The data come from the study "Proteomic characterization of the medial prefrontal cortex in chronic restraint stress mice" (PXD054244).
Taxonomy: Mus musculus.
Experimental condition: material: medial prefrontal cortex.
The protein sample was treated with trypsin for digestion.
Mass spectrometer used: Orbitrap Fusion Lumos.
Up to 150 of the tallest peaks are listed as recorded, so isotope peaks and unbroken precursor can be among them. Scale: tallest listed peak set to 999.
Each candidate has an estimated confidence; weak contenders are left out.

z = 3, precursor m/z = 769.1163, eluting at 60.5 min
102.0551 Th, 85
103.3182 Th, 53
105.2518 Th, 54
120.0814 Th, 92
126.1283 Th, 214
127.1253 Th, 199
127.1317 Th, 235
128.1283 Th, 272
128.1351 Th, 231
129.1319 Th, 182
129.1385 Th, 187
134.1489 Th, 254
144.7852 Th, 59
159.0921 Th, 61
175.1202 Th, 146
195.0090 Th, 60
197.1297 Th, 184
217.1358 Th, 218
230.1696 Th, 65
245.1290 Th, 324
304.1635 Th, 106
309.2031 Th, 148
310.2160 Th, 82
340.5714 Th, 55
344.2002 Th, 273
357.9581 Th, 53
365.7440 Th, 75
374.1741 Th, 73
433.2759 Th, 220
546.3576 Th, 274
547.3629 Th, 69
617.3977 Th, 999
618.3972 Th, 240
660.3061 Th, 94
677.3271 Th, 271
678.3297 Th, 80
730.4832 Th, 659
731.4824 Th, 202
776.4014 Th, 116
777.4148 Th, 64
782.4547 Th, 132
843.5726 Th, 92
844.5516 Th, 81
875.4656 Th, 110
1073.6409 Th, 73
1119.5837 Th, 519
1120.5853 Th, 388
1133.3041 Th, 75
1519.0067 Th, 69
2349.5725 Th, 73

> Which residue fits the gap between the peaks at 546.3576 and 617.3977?
The peaks are 71.0401 apart, matching alanine (A) with residue mass 71.0371.

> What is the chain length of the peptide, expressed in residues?
The peptide is 17 residues long.

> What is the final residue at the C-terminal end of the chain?
Arginine, written R.

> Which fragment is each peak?
175.1202 (y1 +R), 304.1635 (y2 +E), 677.3271 (y5 +PFE), 776.4014 (y6 +V), 875.4656 (y7 +V), 1119.5837 (y9 +PF), 433.2759 (b1 +[TMTpro]-Q), 546.3576 (b2 +L), 617.3977 (b3 +A), 730.4832 (b4 +I), 843.5726 (b5 +L), 1073.6409 (b7 +TE), 660.3061 (y5-NH3), 197.1297 (int. VP), 217.1358 (int. PF-CO), 245.1290 (int. PF), 344.2002 (int. PFV), 374.1741 (int. PFE), 102.0551 (E immonium), 120.0814 (F immonium), 126.1283 (reporter), 127.1253 (reporter), 127.1317 (reporter), 128.1283 (reporter), 128.1351 (reporter), 129.1319 (reporter), 129.1385 (reporter), 134.1489 (reporter), 547.3629 (b2+i), 618.3972 (b3+i), 678.3297 (y5+i), 731.4824 (b4+i), 1120.5853 (y9+i)

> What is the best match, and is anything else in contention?
- [TMTpro]-QLAILTELPFVVPFEER [99%]

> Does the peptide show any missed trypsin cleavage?
No missed sites.